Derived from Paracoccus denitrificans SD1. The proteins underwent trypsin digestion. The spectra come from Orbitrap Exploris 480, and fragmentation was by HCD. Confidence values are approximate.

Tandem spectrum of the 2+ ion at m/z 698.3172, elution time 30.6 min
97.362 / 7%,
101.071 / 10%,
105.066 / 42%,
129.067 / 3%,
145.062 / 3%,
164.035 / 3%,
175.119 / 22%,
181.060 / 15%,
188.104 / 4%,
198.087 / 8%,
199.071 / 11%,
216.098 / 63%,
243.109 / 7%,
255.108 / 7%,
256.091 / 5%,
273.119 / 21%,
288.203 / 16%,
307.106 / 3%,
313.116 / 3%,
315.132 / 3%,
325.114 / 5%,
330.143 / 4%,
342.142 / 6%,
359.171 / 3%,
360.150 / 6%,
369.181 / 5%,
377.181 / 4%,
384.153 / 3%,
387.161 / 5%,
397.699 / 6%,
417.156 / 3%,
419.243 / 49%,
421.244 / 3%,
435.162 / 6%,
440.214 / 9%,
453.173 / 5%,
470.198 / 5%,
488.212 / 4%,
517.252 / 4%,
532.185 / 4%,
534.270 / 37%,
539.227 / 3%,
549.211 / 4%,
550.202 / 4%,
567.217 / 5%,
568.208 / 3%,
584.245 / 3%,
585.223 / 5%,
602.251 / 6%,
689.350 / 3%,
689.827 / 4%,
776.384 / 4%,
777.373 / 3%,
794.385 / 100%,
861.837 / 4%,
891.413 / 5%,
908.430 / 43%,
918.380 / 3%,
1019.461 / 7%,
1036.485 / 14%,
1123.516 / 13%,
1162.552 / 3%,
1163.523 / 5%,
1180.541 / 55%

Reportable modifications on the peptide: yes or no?
Yes, list deamidation on N9.

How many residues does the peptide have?
Its length is 12 residues.

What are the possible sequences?
- SQGSQNPYN[Deamidated]MIR	99%

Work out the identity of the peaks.
y1 175.119
y2 288.203
y3 419.243
y4 534.270
y6 794.385
y6++ 397.699
y7 908.430
y8 1036.485
y9 1123.516
y10 1180.541
b2 216.098
b3 273.119
b4 360.150
b5 488.212
b6 602.251
y8-NH3 1019.461
y10-NH3 1163.523
b2-H2O 198.087
b2-NH3 199.071
b3-H2O 255.108
b3-NH3 256.091
b4-H2O 342.142
b5-H2O 470.198
b6-H2O 584.245
b6-NH3 585.223
a2 188.104
int GS 145.062
int QN 243.109
int SQN 330.143
int GSQN 387.161
imm. Q 101.071

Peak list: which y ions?
y1, y2, y3, y4, y6, y7, y8, y9 and y10.